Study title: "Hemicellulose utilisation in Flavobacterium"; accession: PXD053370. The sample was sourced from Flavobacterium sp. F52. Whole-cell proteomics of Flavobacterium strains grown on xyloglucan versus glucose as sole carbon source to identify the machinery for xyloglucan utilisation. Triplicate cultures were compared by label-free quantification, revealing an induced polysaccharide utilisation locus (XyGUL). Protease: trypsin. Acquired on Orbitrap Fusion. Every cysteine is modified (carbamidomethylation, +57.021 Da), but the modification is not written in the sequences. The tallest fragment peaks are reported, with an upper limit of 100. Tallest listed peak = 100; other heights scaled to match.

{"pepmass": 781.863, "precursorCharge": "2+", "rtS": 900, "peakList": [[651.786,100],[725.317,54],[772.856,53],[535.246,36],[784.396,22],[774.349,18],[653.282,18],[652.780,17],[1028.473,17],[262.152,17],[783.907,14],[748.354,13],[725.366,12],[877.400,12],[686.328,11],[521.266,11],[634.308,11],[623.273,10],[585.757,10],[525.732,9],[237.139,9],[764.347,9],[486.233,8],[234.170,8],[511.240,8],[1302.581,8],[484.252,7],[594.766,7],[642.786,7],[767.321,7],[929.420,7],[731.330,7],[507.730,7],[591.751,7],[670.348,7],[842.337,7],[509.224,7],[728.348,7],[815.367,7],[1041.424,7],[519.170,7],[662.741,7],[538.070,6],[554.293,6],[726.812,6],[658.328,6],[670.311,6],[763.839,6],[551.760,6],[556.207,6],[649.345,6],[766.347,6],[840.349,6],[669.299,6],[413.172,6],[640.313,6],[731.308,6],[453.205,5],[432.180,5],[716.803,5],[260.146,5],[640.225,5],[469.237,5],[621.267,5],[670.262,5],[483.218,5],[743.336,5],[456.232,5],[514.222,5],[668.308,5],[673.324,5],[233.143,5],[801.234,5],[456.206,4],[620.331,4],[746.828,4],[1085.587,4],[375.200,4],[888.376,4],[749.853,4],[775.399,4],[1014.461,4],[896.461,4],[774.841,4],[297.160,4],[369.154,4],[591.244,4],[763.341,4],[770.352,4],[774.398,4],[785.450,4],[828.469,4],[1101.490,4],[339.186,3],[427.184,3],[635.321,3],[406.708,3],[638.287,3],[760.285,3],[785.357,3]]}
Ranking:
1. IFGGSSHENVGTDSR - 99%
Modifications: none | Calculated monoisotopic mass: 1561.7121 Da | Matched intensity: 48% | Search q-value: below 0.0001 | Neutral mass: 1561.711 Da | Residues the ladder does not order: G11-D13, S14-R15
Peak annotations: 262.152 y2; 369.154 int(GSSH); 375.200 b4; 456.206 b9-H2O(2+); 507.730 y9(2+); 535.246 y5; 585.757 y11-H2O(2+); 594.766 y11(2+); 623.273 y12(2+); 634.308 y6; 642.786 b13-NH3(2+); 651.786 y13(2+); 658.328 a7; 668.308 b7-H2O; 686.328 b7; 716.803 y14-NH3(2+); 725.317 y14(2+); 731.330 y7-NH3; 748.354 y7; 772.856 parent-H2O(2+); 815.367 b8; 877.400 y8; 929.420 b9; 1014.461 y9; 1028.473 b10; 1101.490 y10; 1302.581 y13